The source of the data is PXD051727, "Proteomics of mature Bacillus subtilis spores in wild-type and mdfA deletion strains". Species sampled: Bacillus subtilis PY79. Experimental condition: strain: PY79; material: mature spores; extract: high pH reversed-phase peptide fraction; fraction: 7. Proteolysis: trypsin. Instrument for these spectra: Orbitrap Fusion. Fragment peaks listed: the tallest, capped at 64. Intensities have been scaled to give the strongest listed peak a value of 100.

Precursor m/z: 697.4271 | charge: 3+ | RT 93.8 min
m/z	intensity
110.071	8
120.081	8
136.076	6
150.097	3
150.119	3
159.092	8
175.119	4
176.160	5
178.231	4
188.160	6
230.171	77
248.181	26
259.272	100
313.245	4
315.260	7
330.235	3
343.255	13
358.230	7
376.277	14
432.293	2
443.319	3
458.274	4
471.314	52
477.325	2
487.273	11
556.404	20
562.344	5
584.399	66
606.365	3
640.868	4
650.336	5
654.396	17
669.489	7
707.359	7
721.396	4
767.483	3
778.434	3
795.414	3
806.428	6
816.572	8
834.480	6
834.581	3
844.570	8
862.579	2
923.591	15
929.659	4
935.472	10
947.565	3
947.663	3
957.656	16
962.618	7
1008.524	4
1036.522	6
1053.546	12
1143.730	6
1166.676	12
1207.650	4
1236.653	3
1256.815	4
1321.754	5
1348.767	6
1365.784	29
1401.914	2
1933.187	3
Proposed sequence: (+229.16)-K(+229.16)GSLLWLLDETK(+229.16) (prob. 0.90)
Mods: a TMT 6/10/11-plex tag on the N-terminus, a TMT 6/10/11-plex tag on K1 and a TMT 6/10/11-plex tag on K12
Formula: C89[13C]12H167N18[15N]3O25
Mass error: -7.7 ppm
Matched intensity: 23%
Taxon: Bacillus subtilis
Stretches of unproven order: K1-L4
Fragment matches: 159.092 (Imm-W); 230.171 (intact tag); 376.277 (y(1)); 477.325 (y(2)); 606.365 (y(3)); 721.396 (y(4)); 816.572 (a(4)); 834.480 (y(5)); 844.570 (b(4)); 929.659 (a(5)); 947.565 (y(6)); 957.656 (b(5)); 1143.730 (b(6)); 1256.815 (b(7))